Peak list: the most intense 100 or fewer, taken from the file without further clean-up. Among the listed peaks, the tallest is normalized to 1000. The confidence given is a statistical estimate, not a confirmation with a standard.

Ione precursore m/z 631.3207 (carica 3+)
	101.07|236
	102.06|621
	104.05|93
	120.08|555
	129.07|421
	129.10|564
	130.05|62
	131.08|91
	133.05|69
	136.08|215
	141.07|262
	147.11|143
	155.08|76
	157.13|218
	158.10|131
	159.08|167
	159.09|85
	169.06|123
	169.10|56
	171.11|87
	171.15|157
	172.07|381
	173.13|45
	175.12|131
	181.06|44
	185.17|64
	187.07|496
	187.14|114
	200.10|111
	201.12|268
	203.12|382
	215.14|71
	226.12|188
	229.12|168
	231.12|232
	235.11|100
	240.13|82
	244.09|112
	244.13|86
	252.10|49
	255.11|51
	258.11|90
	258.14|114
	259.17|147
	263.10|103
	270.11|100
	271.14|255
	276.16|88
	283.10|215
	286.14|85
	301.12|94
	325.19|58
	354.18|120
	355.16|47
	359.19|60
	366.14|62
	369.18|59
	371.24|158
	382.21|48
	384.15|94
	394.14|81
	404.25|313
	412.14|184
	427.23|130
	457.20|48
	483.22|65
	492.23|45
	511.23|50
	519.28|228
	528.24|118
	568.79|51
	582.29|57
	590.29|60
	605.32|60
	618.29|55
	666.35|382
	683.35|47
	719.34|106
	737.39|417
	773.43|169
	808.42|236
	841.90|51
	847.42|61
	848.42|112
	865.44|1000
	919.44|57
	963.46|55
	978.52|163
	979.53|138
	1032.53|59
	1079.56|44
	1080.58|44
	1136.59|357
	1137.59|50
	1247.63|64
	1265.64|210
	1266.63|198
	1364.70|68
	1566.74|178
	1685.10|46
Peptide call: AGEGNVVEGTLGAAFDKEK
Est. probability: 0.99
Lower-ranked matches: n/a
Mods: none
Formula: C81H130N22O30
Matched intensity: 50%
Neutral mass: 1890.940 Da
Stretches of unproven order: A1-G2, G4-V6
Peak labels:
101.07: a2
102.06: imm(E)
120.08: imm(F)
129.07: b2
129.10: y1-H2O
147.11: y1
200.10: internal GAA
244.09: internal GEG
258.11: b3
258.14: y2-H2O
271.14: internal GNV
276.16: y2
283.10: internal EGN-H2O
286.14: internal VEG
301.12: internal EGN
404.25: y3
412.14: b5-NH3
519.28: y4
528.24: b6
568.79: y11 2+
666.35: y5
737.39: y6
808.42: y7
847.42: y8-H2O
848.42: y8-NH3
865.44: y8
978.52: y9
1079.56: y10
1136.59: y11
1137.59: y11 iso1
1247.63: y12-H2O
1265.64: y12
1364.70: y13

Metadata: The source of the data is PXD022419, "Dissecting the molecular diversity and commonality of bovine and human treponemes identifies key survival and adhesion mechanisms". Conditions of this sample: organism: Treponema sp. T19; material: cell pellet. Digestion protease: trypsin. Instrument used: Q Exactive.